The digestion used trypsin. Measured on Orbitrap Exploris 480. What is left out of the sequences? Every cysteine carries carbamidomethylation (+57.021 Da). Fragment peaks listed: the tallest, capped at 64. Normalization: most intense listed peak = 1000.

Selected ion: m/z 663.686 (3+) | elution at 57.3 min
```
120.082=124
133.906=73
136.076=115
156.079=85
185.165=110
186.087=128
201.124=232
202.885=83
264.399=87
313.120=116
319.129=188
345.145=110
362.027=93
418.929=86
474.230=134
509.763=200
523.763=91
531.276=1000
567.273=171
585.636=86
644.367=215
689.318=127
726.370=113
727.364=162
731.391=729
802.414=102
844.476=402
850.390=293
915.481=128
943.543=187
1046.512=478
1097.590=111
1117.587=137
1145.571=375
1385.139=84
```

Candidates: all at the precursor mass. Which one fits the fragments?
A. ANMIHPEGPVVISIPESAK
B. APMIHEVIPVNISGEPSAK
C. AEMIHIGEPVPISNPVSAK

A, that is, ANMIHPEGPVVISIPESAK. b and y ions matched in the spectrum: 12 for A, 1 for B and 0 for C.

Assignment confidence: 99%
Marked peaks: b2 = 186.09 | y2-NH3 = 201.12 | b9++ = 474.23 | b10++ = 523.76 | y5 = 531.28 | b5 = 567.27 | y6 = 644.37 | y7 = 731.39 | y8 = 844.48 | b8 = 850.39 | y9 = 943.54 | b10 = 1046.51 | a11 = 1117.59 | b11 = 1145.57